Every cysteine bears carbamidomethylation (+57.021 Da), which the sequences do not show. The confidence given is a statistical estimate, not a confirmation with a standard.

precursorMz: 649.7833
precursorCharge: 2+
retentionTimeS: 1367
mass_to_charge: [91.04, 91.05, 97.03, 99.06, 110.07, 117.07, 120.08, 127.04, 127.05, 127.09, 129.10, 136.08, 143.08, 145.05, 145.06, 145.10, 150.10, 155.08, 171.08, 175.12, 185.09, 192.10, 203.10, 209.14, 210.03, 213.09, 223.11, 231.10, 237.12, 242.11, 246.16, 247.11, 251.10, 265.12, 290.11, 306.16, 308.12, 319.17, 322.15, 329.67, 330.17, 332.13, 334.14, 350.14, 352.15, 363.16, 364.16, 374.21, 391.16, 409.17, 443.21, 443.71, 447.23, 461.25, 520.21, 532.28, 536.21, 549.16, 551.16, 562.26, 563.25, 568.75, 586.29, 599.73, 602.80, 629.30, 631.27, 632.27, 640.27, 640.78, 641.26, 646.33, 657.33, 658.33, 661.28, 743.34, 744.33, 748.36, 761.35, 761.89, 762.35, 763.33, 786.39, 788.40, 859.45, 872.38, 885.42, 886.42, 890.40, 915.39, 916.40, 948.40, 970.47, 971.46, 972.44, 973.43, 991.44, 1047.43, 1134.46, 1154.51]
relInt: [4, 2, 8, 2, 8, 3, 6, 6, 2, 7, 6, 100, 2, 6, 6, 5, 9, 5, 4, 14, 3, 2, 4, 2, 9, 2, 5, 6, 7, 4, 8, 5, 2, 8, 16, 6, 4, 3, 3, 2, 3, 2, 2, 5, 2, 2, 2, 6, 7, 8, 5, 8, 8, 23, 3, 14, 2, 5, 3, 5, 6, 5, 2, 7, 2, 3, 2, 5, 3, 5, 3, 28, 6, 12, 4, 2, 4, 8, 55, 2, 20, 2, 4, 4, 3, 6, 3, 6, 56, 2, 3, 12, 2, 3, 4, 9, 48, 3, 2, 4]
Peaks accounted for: y1 = 175.12; y2 = 246.16; y3 = 374.21; y4 = 461.25; y5 = 532.28; y6 = 646.33; y7 = 761.35; y8 = 890.40; y9 = 991.44; y10 = 1154.51; b2 = 145.06; b3 = 308.12; b4 = 409.17; y6-17 = 629.30; y7-18 = 743.34; y7-17 = 744.33; y8-18 = 872.38; y9-18 = 973.43; y10-18^2 = 568.75; b2-18 = 127.05; b3-18 = 290.11; b4-18 = 391.16; b5-18 = 520.21; a2 = 117.07; prec-18^2 = 640.78; internal TE-28 = 203.10; internal TE-18 = 213.09; internal SY-28 = 223.11; internal TE = 231.10; internal YT-28 = 237.12; internal YT-18 = 247.11; internal SY = 251.10; internal YT = 265.12; internal SYT-18 = 334.14; internal SYT = 352.15; Y immonium = 136.08
Potential peptides: {"GSYTEDNASQAR": 0.99}
Modified residues: none
Elemental formula: C51H79N17O23
Error: -1.1 ppm
Intensity explained: 62%
Cleavages seen: 10 of 11
Organism: Homo sapiens

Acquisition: Species of origin: Homo sapiens. Experimental condition: material: lung tissue; clinical group: lung adenocarcinoma tumor; method: nanoLC-MS/MS, Q Exactive Plus, data-dependent, label-free. Peptides were fragmented with HCD.